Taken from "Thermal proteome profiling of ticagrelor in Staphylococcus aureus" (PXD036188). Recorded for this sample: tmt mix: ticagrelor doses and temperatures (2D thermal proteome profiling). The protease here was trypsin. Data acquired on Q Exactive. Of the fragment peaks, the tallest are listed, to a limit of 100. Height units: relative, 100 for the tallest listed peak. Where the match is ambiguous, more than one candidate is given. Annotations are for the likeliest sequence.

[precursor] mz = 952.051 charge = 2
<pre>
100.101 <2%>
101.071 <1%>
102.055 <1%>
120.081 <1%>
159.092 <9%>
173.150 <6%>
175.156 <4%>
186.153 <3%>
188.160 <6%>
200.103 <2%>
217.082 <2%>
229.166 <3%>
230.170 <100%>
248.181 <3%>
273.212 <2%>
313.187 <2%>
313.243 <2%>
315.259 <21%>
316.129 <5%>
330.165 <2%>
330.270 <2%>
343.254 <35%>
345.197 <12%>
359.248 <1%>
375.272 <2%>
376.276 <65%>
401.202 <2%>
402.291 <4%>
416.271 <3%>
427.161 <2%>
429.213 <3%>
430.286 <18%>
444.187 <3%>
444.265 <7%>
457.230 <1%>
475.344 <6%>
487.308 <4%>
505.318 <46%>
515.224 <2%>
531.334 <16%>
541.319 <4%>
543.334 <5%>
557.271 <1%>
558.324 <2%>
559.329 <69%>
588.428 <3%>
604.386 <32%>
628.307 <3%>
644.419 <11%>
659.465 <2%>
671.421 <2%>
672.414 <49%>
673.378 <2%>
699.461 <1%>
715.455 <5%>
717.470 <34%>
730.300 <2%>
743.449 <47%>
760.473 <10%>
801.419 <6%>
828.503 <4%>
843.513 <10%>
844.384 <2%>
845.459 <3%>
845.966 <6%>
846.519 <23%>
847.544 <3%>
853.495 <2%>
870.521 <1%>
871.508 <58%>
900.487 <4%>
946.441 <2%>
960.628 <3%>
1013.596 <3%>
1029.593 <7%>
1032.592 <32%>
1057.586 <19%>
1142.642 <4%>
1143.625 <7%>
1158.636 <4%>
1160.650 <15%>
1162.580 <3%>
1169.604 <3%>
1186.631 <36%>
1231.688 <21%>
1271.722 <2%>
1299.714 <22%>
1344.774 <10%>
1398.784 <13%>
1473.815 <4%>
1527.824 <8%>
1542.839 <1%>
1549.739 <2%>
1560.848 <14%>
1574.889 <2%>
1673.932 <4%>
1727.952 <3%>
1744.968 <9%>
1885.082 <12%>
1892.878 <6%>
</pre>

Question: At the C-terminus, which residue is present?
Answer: Lysine [K].

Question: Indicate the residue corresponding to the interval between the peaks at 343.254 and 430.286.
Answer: The residue mass of serine (S) is 87.032, which matches the gap of 87.032.

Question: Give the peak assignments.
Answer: y1 +K[TMT6plex] (376.276), y2 +E (505.318), y3 +V (604.386), y4 +L (717.470), y5 +E (846.519), y6 +W (1032.592), y7 +Q (1160.650), y8 +A (1231.688), y9 +L (1344.774), y10 +E (1473.815), y11 +S (1560.848), b1 +[TMT6plex]-L (343.254), b2 +S (430.286), b3 +E (559.329), b4 +L (672.414), b5 +A (743.449), b6 +Q (871.508), b7 +W (1057.586), b8 +E (1186.631), b9 +L (1299.714), b10 +V (1398.784), b11 +E (1527.824), y1-NH3 (359.248), y2-H2O (487.308), y4-H2O (699.461), y5-H2O (828.503), y7-H2O (1142.642), y7-NH3 (1143.625), y11-H2O (1542.839), b3-H2O (541.319), b6-H2O (853.495), b8-NH3 (1169.604), a1 (315.259), a2 (402.291), a3 (531.334), a4 (644.419), a5 (715.455), a6 (843.513), a7 (1029.593), a8 (1158.636), a9 (1271.722), internal-AQ (200.103), internal-SE (217.082), internal-LAQ (313.187), internal-WE (316.129), internal-SEL (330.165), internal-SELA (401.202), internal-WEL (429.213), internal-QWE (444.187), internal-AQWE (515.224), internal-QWEL (557.271), imm(Q) (101.071), imm(E) (102.055), imm(W) (159.092), cleaved tag (230.170)

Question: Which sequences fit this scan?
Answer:
#1 [TMT6plex]-LSELAQWELVEK[TMT6plex] (very high)

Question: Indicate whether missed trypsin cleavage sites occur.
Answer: No missed cleavages.

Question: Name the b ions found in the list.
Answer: b1, b2, b3, b4, b5, b6, b7, b8, b9, b10 and b11.